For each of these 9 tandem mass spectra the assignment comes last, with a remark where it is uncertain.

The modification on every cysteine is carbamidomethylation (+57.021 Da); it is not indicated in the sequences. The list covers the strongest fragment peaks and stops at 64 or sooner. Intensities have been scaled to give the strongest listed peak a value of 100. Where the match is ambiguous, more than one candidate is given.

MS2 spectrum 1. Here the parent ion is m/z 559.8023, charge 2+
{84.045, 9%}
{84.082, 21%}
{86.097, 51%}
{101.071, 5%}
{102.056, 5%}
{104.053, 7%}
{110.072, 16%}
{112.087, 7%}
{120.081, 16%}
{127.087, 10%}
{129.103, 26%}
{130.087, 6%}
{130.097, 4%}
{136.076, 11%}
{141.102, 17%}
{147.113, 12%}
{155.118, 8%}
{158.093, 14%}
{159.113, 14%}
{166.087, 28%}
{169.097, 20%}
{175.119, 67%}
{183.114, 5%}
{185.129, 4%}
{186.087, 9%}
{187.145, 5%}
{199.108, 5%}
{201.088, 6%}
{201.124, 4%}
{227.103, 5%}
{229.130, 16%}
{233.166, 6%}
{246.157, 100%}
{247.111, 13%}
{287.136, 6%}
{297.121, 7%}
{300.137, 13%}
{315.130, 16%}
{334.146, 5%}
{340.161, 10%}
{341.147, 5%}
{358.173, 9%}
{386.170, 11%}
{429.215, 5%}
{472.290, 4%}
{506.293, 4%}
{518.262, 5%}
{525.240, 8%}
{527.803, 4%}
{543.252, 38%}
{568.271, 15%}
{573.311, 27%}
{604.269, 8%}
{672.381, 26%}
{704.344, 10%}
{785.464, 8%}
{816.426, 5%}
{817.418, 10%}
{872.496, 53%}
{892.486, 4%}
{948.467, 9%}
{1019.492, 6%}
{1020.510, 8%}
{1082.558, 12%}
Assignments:
175.119,y1 +R
246.157,y2 +A
573.311,y6
672.381,y7 +V
785.464,y8 +L
872.496,y9 +S
247.111,b2 +VM[Oxidation]
334.146,b3 +S
158.093,y1-NH3
229.130,y2-NH3
183.114,b2-CH4SO
429.215,b4-H2O
527.803,precursor-CH4SO^2
186.087,internal NA
201.124,internal SL
86.097,immonium L/I
104.053,immonium M
112.087,immonium R-NH3
Likeliest peptide: VM[Oxidation]SLVNAAAAR
Probability: 99%
Formula: C46H83N15O15S; Calculated mass: 1117.5914 Da; Cleavages seen: 6 of 10

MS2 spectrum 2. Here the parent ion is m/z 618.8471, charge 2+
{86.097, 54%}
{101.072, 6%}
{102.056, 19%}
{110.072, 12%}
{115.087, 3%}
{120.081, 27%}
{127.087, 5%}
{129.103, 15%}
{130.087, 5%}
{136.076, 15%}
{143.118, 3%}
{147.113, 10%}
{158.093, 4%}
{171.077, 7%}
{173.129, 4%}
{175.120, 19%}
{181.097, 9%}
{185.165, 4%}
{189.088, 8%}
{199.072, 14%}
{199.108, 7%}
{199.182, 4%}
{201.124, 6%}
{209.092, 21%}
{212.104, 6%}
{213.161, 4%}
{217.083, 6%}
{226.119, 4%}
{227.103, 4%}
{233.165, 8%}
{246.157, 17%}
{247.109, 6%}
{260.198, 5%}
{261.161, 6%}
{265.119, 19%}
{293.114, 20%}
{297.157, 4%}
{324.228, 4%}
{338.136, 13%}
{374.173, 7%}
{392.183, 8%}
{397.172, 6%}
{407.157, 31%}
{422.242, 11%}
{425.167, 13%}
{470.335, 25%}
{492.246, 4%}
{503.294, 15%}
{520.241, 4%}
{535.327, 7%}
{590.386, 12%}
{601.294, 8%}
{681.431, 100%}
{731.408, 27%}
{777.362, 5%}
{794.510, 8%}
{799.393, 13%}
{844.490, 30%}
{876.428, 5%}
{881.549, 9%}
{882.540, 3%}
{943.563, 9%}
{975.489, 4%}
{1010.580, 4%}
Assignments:
147.113,y1 +K
260.198,y2 +L
470.335,y4 +PL
681.431,y6 +PN
794.510,y7 +L
881.549,y8 +S
227.103,b2 +EP
129.103,y1-H2O
130.087,y1-NH3
209.092,b2-H2O
338.136,b3-H2O
425.167,b4-H2O
102.056,a1
199.108,a2
324.228,internal PLL
422.242,internal LPNP
535.327,internal PNPLL
86.097,immonium L/I
Likeliest peptide: EPESLPNPLLK
Probability: 99%
Formula: C56H93N13O18; Calculated mass: 1235.6762 Da; Cleavages seen: 7 of 10

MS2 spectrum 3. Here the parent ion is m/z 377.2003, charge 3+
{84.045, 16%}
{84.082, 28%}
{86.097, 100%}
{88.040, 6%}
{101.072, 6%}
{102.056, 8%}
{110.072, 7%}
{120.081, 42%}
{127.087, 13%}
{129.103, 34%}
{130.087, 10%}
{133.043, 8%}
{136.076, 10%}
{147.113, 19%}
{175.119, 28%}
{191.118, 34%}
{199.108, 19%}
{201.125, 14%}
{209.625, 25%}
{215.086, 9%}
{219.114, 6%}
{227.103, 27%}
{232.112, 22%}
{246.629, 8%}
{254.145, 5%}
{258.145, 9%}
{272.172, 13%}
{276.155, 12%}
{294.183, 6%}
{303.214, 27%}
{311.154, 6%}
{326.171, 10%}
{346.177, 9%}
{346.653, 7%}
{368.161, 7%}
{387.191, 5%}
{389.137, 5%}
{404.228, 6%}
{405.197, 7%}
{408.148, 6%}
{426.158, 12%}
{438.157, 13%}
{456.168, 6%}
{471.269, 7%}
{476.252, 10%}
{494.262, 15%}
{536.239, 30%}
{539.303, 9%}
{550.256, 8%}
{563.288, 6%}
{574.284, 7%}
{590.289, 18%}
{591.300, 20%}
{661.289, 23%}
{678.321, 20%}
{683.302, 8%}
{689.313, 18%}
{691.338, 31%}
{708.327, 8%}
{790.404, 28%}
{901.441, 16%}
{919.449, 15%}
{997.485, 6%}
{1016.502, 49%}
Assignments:
175.119,y1 +R
303.214,y2 +K
209.625,y3^2 +D
590.289,y5 +GD
691.338,y6 +T
346.177,y6^2
790.404,y7 +V
919.449,y8 +E
1016.502,y9 +P
387.191,y7-NH3^2
901.441,y8-H2O
258.145,internal VTG
326.171,internal PEV
84.045,immonium E-H2O
84.082,immonium K-NH3
86.097,immonium L/I
88.040,immonium D
102.056,immonium E
Likeliest peptide: LPEVTGDDKR
Probability: 99%
Formula: C47H80N14O18; Calculated mass: 1128.5775 Da; Cleavages seen: 8 of 9

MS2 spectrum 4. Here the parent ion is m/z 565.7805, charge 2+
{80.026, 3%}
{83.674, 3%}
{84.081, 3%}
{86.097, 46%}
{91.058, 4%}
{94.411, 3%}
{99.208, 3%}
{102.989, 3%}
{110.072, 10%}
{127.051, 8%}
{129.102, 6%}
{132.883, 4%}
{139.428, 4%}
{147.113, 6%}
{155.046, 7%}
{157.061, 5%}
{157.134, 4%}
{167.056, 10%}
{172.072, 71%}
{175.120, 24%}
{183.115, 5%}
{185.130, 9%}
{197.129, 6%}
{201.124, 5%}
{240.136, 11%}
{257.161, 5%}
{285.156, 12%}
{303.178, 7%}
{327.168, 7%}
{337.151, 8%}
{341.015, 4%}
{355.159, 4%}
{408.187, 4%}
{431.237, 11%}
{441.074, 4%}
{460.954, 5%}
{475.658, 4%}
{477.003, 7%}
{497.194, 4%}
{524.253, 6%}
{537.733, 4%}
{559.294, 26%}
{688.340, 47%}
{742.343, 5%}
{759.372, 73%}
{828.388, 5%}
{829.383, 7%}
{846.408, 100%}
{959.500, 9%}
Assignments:
175.120,y1 +R
303.178,y2 +Q
431.237,y3 +Q
559.294,y4 +Q
688.340,y5 +E
759.372,y6 +A
846.408,y7 +S
959.500,y8 +L
172.072,b2 +GN
285.156,b3 +L
828.388,b8
742.343,y6-NH3
829.383,y7-NH3
155.046,b2-NH3
355.159,b4-NH3
257.161,a3
183.115,internal LS-H2O
201.124,internal LS
86.097,immonium L/I
Likeliest peptide: GNLSAEQQQR
Probability: 99%
Formula: C44H75N17O18; Calculated mass: 1129.5476 Da; Cleavages seen: 8 of 9

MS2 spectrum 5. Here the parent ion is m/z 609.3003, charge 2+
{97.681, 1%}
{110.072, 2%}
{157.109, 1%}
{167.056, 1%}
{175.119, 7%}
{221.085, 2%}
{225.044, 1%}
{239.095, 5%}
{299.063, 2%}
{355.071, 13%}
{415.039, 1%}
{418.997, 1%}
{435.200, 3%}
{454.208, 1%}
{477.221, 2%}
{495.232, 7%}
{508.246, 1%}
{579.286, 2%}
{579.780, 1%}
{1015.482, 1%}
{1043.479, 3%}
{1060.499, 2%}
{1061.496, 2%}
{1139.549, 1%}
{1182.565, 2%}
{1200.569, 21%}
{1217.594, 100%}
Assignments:
175.119,y1 +R
1061.496,y9
1043.479,b9
157.109,y1-H2O
1015.482,a9
1217.594,precursor
110.072,immonium H
Likeliest peptide: RYGFHGTSHR
Probability: 60%

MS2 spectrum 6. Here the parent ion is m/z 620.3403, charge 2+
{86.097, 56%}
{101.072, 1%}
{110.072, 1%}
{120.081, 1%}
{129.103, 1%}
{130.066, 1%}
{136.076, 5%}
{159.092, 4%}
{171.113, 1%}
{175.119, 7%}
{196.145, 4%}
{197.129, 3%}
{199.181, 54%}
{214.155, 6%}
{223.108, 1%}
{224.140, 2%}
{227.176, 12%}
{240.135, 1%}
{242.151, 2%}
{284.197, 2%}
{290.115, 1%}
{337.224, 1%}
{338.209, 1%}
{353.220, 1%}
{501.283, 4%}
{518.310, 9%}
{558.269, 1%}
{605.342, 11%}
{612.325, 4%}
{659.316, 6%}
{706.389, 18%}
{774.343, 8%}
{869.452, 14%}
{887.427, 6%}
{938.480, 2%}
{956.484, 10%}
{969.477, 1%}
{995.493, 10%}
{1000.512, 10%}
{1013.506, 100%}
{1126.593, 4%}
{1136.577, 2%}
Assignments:
175.119,y1 +R
518.310,y4 +PFV
605.342,y5 +S
706.389,y6 +T
869.452,y7 +Y
956.484,y8 +S
1013.506,y9 +G
1126.593,y10 +I
227.176,b2 +LI
284.197,b3 +G
501.283,y4-NH3
938.480,y8-H2O
995.493,y9-H2O
353.220,b4-H2O
199.181,a2
171.113,internal IG
86.097,immonium L/I
120.081,immonium F
136.076,immonium Y
Likeliest peptide: LIGSYTSPFVR
Probability: 99%
Formula: C58H90N14O16; Calculated mass: 1238.6659 Da; Cleavages seen: 8 of 10

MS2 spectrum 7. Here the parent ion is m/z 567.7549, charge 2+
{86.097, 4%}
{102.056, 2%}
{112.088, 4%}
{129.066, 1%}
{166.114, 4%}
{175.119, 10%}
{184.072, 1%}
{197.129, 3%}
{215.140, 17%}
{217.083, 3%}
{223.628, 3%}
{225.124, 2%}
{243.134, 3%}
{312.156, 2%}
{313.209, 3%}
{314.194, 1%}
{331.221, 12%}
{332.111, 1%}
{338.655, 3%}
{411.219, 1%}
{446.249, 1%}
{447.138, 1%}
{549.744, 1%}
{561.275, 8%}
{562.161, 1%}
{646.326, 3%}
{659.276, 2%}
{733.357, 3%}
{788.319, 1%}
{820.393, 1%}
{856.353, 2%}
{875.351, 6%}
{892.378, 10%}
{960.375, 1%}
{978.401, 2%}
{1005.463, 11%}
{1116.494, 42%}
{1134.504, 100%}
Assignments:
175.119,y1 +R
331.221,y2 +R
446.249,y3 +D
561.275,y4 +D
338.655,y5^2 +D
892.378,y7 +SE
1005.463,y8 +I
243.134,b2 +EI
313.209,y2-H2O
314.194,y2-NH3
659.276,y5-NH3
788.319,y6-NH3
875.351,y7-NH3
225.124,b2-H2O
312.156,b3-H2O
102.056,a1
215.140,a2
1134.504,precursor
332.111,internal SED
447.138,internal SEDD
86.097,immonium L/I
112.088,immonium R-NH3
Likeliest peptide: EISEDDDRR
Probability: 99%
Formula: C43H71N15O21; Calculated mass: 1133.4949 Da; Cleavages seen: 7 of 8

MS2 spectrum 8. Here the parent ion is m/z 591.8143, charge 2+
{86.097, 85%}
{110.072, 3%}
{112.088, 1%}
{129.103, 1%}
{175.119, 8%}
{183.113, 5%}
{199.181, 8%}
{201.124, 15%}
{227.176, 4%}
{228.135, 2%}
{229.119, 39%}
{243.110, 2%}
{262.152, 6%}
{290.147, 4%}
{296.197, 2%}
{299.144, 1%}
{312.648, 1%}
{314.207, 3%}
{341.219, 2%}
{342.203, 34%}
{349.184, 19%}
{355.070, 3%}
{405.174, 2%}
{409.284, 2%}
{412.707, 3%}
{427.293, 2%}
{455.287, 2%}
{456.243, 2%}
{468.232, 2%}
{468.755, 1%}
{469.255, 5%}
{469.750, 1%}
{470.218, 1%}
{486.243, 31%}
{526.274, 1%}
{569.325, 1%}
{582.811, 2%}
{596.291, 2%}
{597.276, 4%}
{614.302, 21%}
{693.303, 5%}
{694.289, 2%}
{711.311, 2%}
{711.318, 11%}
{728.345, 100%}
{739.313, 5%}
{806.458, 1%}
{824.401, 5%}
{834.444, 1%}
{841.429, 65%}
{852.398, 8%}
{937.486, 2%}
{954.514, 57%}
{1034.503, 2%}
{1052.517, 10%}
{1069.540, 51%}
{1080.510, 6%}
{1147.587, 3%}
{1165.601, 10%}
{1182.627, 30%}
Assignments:
175.119,y1 +R
262.152,y2 +S
349.184,y3 +S
486.243,y4 +H
614.302,y5 +Q
728.345,y6 +N
841.429,y7 +L
954.514,y8 +L
1069.540,y9 +D
229.119,b2 +ID
342.203,b3 +L
455.287,b4 +L
569.325,b5 +N
834.444,b7 +QH
468.232,y4-H2O
596.291,y5-H2O
597.276,y5-NH3
299.144,y5-NH3^2
711.318,y6-NH3
824.401,y7-NH3
412.707,y7-NH3^2
937.486,y8-NH3
468.755,y8-H2O^2
1052.517,y9-NH3
526.274,y9-H2O^2
201.124,a2
314.207,a3
427.293,a4
806.458,a7
582.811,precursor-H2O^2
1182.627,precursor
199.181,internal LL-CO
227.176,internal LL
228.135,internal LN
243.110,internal NQ
341.219,internal LLN
456.243,internal DLLN
86.097,immonium L/I
110.072,immonium H
112.088,immonium R-NH3
Likeliest peptide: IDLLNQHSSR
Probability: 99%
Formula: C49H83N17O17; Calculated mass: 1181.6153 Da; Cleavages seen: 9 of 9

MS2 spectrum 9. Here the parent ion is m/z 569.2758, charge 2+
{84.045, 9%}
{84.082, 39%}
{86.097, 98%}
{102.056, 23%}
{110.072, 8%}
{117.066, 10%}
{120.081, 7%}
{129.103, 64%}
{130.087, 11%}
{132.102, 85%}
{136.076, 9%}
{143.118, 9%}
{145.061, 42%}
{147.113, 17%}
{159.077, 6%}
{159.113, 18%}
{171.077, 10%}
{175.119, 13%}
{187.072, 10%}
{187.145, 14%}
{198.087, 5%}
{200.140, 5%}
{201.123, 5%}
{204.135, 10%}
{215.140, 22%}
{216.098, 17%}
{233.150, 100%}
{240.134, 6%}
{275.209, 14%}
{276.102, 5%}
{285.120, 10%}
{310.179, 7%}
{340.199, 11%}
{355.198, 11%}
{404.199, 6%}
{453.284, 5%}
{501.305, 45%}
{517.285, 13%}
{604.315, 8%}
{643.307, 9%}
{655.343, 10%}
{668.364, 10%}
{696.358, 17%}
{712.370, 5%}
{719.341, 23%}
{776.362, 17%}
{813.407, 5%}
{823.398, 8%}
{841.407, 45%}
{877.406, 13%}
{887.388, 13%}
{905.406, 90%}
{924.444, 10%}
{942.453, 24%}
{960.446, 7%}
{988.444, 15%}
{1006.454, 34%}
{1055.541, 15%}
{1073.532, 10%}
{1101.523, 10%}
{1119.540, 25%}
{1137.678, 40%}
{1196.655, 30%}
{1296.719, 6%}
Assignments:
132.102,y1 +L
233.150,y2 +T
200.140,b2 +KA
404.199,b4 +GM[Oxidation]
517.285,b5 +L
604.315,b6 +S
719.341,b7 +D
776.362,b8 +G
905.406,b9 +E
1006.454,b10 +T
215.140,y2-H2O
240.134,b3-NH3
340.199,b4-CH4SO
453.284,b5-CH4SO
655.343,b7-CH4SO
712.370,b8-CH4SO
841.407,b9-CH4SO
887.388,b9-H2O
942.453,b10-CH4SO
988.444,b10-H2O
877.406,a9
159.077,internal GE-CO
187.072,internal GE
201.123,internal LS
276.102,internal AGM[Oxidation]
84.045,immonium E-H2O
84.082,immonium K-NH3
86.097,immonium L/I
102.056,immonium E
Likeliest peptide: KAGM[Oxidation]LSDGETL
Probability: 99%
Formula: C46H80N12O19S; Calculated mass: 1136.5383 Da; Cleavages seen: 8 of 10

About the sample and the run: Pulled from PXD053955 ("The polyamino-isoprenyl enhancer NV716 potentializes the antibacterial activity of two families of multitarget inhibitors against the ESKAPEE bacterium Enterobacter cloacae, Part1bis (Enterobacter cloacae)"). The sample is from Enterobacter cloacae. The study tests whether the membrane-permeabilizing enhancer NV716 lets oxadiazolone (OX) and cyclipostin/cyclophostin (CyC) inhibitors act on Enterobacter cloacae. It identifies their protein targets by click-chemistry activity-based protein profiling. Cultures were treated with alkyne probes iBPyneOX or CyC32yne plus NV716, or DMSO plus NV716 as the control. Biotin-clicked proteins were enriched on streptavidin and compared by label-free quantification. The proteins underwent trypsin digestion. MS used: Q Exactive Plus. Fragment peaks have been charge-reduced to 1+ wherever their charge could be determined.